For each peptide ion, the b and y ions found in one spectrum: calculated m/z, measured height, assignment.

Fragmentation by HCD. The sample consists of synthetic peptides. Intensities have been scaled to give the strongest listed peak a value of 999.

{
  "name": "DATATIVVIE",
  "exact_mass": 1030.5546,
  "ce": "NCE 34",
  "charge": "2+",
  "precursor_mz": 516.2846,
  "m_z": [148.060, 187.071, 261.145, 288.119, 459.281, 672.356, 771.425, 884.509],
  "int": [999, 4, 279, 2, 6, 4, 191, 51],
  "ion": ["y1", "b2", "y2", "b3", "y4", "b7", "b8", "b9"]
}

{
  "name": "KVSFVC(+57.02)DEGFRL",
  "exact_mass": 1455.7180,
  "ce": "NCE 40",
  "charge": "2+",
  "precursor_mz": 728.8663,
  "m_z": [132.102, 228.171, 288.203, 315.203, 361.189, 435.271, 492.293, 561.340, 621.336, 736.362, 896.393, 995.461, 1142.530, 1229.562, 1328.630],
  "int": [15, 236, 90, 102, 20, 65, 566, 30, 999, 175, 526, 356, 249, 838, 189],
  "ion": ["y1", "b2", "y2", "b3", "b6²⁺", "y3", "y4", "b5", "y5", "y6", "y7", "y8", "y9", "y10", "y11"]
}

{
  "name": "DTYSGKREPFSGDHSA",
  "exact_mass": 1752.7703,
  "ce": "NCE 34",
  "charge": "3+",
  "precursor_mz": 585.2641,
  "m_z": [177.087, 217.082, 314.146, 380.145, 404.701, 409.177, 429.173, 467.177, 469.222, 486.194, 517.749, 551.749, 573.226, 591.283, 615.797, 634.799, 644.307, 663.310, 687.823, 720.295, 720.823, 769.355, 789.353, 817.348, 937.437, 1181.559],
  "int": [966, 999, 783, 112, 67, 53, 83, 65, 166, 154, 65, 72, 353, 291, 79, 120, 470, 265, 845, 61, 911, 435, 299, 98, 83, 28],
  "ion": ["y2", "b2", "y3", "b3", "b7²⁺", "y8²⁺", "y4", "b4", "b8²⁺", "y5", "b9²⁺", "y10²⁺", "y6", "b10²⁺", "y11²⁺", "b11²⁺", "y12²⁺", "b12²⁺", "y13²⁺", "y7", "b13²⁺", "y14²⁺", "b14²⁺", "y8", "b8", "b10"]
}

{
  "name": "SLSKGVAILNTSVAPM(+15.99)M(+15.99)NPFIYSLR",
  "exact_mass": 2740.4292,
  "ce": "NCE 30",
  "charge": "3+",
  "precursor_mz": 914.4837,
  "m_z": [175.119, 201.123, 288.155, 288.203, 375.235, 435.276, 448.255, 492.298, 538.298, 542.822, 572.340, 586.338, 643.377, 651.382, 652.312, 700.839, 736.357, 756.461, 798.451, 869.545, 895.504, 983.588, 1009.547, 1156.582, 1171.668, 1270.737, 1303.617, 1341.774, 1400.670, 1471.707],
  "int": [98, 70, 24, 27, 159, 40, 29, 95, 316, 118, 96, 37, 123, 100, 51, 999, 253, 338, 48, 211, 440, 67, 147, 78, 49, 61, 35, 165, 426, 93],
  "ion": ["y1", "b2", "b3", "y2", "y3", "b9²⁺", "y7²⁺", "b10²⁺", "y4", "b11²⁺", "b6", "b12²⁺", "b7", "y5", "y10²⁺", "y11²⁺", "y12²⁺", "b8", "y6", "b9", "y7", "b10", "y8", "y9", "b12", "b13", "y10", "b14", "y11", "y12"]
}

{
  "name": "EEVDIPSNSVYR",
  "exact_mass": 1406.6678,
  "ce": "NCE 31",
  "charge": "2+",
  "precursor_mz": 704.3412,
  "m_z": [175.119, 259.092, 358.161, 411.709, 473.188, 822.410, 1050.521, 1149.590],
  "int": [135, 241, 57, 88, 147, 999, 104, 67],
  "ion": ["y1", "b2", "b3", "y7²⁺", "b4", "y7", "y9", "y10"]
}

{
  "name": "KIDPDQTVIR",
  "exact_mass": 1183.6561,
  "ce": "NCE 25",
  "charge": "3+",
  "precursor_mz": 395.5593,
  "m_z": [175.119, 194.139, 227.637, 242.186, 244.663, 285.150, 288.203, 308.692, 349.179, 357.213, 387.271, 399.703, 414.732, 454.266, 488.319, 569.293, 616.378, 697.352, 731.405, 798.399],
  "int": [339, 38, 15, 65, 36, 43, 824, 14, 20, 669, 818, 27, 36, 174, 999, 540, 154, 173, 17, 61],
  "ion": ["y1", "y3²⁺", "b4²⁺", "b2", "y4²⁺", "b5²⁺", "y2", "y5²⁺", "b6²⁺", "b3", "y3", "b7²⁺", "y7²⁺", "b4", "y4", "b5", "y5", "b6", "y6", "b7"]
}

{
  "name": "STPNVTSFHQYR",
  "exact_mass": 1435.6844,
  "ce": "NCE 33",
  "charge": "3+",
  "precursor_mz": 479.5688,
  "m_z": [175.119, 189.087, 302.154, 338.182, 375.688, 419.204, 466.241, 469.728, 519.262, 576.283, 603.300, 624.810, 750.368, 837.400, 938.448, 1037.516, 1151.559],
  "int": [390, 392, 348, 248, 109, 187, 491, 514, 317, 407, 509, 288, 316, 693, 999, 290, 152],
  "ion": ["y1", "b2", "y4²⁺", "y2", "y5²⁺", "y6²⁺", "y3", "y7²⁺", "y8²⁺", "y9²⁺", "y4", "y10²⁺", "y5", "y6", "y7", "y8", "y9"]
}

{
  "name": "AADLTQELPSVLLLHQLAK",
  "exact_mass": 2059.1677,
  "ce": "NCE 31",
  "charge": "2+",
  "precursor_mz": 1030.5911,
  "m_z": [147.113, 218.150, 258.108, 331.234, 371.193, 459.293, 472.240, 596.352, 600.299, 609.882, 709.436, 729.341, 822.520, 842.425, 935.604, 1034.672, 1121.704, 1218.757, 1238.663, 1331.841, 1460.884, 1588.942],
  "int": [75, 64, 315, 42, 136, 64, 183, 173, 51, 33, 94, 262, 53, 135, 90, 43, 36, 999, 36, 171, 105, 59],
  "ion": ["y1", "y2", "b3", "y3", "b4", "y4", "b5", "y5", "b6", "y11²⁺", "y6", "b7", "y7", "b8", "y8", "y9", "y10", "y11", "b12", "y12", "y13", "y14"]
}

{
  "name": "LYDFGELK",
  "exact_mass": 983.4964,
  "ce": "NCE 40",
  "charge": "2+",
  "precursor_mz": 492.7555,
  "m_z": [147.113, 260.197, 277.155, 389.239, 392.182, 446.261, 593.329, 708.356, 871.420],
  "int": [845, 999, 130, 101, 86, 528, 718, 679, 321],
  "ion": ["y1", "y2", "b2", "y3", "b3", "y4", "y5", "y6", "y7"]
}